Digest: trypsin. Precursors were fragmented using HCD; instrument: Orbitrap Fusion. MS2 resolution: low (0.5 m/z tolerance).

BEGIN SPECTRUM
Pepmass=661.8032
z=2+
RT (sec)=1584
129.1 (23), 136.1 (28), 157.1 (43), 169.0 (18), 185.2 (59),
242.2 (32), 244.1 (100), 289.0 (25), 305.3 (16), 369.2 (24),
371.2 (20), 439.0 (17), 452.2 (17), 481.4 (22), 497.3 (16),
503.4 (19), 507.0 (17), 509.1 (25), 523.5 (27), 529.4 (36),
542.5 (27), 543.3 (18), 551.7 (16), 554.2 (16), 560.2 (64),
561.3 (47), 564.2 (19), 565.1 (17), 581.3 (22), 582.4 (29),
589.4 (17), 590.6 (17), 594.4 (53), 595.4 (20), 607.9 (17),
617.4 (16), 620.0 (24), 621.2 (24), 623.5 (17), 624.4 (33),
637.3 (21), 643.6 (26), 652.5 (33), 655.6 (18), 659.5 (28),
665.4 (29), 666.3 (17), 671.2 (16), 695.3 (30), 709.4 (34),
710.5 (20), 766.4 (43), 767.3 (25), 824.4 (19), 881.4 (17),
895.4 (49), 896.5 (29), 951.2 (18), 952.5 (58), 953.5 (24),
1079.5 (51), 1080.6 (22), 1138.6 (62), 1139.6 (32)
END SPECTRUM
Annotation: y3 = 244.1 | y13 = 1138.6 | b2 = 185.2 | y11 = 952.5 | b12 = 1079.5 | y10 = 895.4 | y9 = 766.4 | a2 = 157.1 | precursor-H2O^2 = 652.5 | b14^2 = 624.4 | y13 13C = 1139.6 | b3 = 242.2 | y8 = 695.3 | y10 13C = 896.5 | y9 13C = 767.3 | y11 13C = 953.5 | y2-H2O = 129.1 | b12 13C = 1080.6 | b4 = 371.2
Best candidate: LAGEGEAGEHGAPAG
Conf.: 0.99
Elemental formula: C54H83N17O22
Calculated monoisotopic mass: 1321.5899 Da
Precursor mass error: +1.5 ppm
Precursor neutral mass: 1321.592 Da